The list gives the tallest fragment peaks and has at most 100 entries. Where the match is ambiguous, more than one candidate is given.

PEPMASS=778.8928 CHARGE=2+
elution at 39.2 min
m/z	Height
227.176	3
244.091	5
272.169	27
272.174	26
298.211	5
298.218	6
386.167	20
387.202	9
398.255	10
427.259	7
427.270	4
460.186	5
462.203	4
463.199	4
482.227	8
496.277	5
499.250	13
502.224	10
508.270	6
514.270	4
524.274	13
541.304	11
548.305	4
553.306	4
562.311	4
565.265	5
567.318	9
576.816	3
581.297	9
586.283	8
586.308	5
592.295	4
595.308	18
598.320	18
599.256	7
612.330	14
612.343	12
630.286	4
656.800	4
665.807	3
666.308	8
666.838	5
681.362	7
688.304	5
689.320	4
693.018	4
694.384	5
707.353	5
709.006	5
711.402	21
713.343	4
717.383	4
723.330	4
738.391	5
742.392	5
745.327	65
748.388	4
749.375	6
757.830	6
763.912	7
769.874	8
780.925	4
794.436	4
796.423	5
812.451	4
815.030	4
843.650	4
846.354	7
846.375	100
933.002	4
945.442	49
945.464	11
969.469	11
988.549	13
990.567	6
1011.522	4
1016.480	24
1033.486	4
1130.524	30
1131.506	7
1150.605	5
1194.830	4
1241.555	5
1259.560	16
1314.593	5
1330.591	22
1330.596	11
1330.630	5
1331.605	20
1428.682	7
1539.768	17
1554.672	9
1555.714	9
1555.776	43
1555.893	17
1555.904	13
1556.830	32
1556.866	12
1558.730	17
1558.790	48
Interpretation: LIAENAVTGWDDPR (prob. 99%)
Mods: none | Chemical formula: C68H105N19O23 | Theoretical neutral mass: 1555.7631 Da | Precursor error: +5.1 ppm | Intensity explained: 45% | Observed mass: 1555.771 Da | Residues whose order the peaks leave open: P13-R14
Explained peaks:
  272.174 y2
  387.202 y3
  502.224 y4
  688.304 y5
  745.327 y6
  846.375 y7
  945.442 y8
  1016.480 y9
  1130.524 y10
  1259.560 y11
  630.286 y11^2+
  1330.596 y12
  665.807 y12^2+
  227.176 b2
  298.211 b3
  427.259 b4
  541.304 b5
  612.330 b6
  711.402 b7
  812.451 b8
  1241.555 y11-H2O
  656.800 y12-H2O^2+
  713.343 y13-H2O^2+
  524.274 b5-NH3
  595.308 b6-NH3
  694.384 b7-NH3
  794.436 b8-H2O
  769.874 prec-H2O^2+
  244.091 int. EN
  386.167 int. AENA
  460.186 int. TGWD

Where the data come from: Organism of origin: Chryseobacterium nematophagum. Protease used: trypsin. Measurements were performed with timsTOF HT as the instrument.